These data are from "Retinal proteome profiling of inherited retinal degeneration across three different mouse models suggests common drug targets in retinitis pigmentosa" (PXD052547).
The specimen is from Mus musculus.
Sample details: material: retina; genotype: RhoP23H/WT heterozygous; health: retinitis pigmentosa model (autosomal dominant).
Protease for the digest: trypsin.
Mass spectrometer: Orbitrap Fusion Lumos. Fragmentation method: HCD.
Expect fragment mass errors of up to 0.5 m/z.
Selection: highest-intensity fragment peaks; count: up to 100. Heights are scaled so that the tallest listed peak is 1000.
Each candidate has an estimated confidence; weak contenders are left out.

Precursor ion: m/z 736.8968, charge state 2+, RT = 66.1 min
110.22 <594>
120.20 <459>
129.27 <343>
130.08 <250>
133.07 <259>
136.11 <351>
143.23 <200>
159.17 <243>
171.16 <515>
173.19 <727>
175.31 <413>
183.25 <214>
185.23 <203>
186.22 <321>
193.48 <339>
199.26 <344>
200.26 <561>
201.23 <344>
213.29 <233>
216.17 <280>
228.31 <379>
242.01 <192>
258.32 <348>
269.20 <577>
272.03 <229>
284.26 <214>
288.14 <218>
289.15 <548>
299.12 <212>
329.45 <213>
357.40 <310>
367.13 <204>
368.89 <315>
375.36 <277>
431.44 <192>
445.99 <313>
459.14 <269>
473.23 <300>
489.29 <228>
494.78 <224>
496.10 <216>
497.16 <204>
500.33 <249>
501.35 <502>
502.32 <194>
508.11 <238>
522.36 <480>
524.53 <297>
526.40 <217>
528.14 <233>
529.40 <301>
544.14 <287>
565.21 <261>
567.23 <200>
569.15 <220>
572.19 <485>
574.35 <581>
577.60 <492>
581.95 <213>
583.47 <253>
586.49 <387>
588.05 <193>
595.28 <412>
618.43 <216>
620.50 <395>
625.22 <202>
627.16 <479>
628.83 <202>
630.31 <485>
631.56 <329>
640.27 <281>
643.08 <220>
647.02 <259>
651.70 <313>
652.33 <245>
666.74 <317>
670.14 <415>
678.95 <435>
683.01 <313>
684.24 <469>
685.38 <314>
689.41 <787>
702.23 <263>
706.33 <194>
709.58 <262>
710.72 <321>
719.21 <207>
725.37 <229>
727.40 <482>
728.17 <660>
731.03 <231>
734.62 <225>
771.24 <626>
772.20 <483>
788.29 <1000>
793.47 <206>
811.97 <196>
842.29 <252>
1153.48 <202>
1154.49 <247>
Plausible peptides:
1. AVC(+57.02)QLLVDAGASLR, confident
PTMs: carbamidomethylation on C3
Calculated mass: 1471.7817 Da
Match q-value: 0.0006
Protein: Diacylglycerol kinase iota (Dgki, D3YWQ0)
Protein positions: 994-1007
Peak assignments: 788.29 = y8, 689.41 = y7, 728.17 = p-H2O^2, 574.35 = y6, 171.16 = b2, 572.19 = b5 or y11^2, 175.31 = y1, 375.36 = y3, 459.14 = b4, 508.11 = y10^2, 288.14 = y2, 143.23 = a2